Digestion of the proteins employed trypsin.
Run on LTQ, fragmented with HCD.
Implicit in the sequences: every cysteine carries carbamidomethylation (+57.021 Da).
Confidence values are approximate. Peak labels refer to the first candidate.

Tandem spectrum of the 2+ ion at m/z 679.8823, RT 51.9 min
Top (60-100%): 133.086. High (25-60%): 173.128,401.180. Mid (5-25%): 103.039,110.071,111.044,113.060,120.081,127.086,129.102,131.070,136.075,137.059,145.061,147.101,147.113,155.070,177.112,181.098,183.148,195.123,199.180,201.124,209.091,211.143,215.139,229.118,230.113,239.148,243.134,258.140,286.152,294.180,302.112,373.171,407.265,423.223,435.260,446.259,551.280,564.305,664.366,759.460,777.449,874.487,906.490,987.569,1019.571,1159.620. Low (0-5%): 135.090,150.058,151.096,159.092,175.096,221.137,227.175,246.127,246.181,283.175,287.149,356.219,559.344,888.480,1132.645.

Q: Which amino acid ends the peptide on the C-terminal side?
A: Lysine, i.e. K.

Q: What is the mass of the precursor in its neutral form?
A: Applying (m/z − 1.00728) × 2 yields 1357.750 Da.

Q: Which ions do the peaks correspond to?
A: y7 at 906.490, imm(F) at 120.081, y5 at 664.366, y3 at 423.223, y6 at 777.449, y8 at 1019.571, y1 at 147.113, b2-H2O at 209.091, b4-H2O at 435.260, y4 at 551.280, y1-H2O at 129.102, b5-H2O at 564.305, IIE internal at 356.219, y7-H2O at 888.480

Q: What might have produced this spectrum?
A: EPIIEILQFEK, 99%

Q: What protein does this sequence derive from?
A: Uncharacterized protein (C24_LOCUS13025, A0A5S9XD64), residues 319 to 329 (other genes whose proteins hold it: 3).

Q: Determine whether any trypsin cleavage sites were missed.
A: The peptide contains none.

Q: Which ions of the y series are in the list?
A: y1, y3, y4, y5, y6, y7 and y8.

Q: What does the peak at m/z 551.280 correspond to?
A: The ion y4 gives the peak at m/z 551.280; it corresponds to the last 4 residues (QFEK), charge 1+.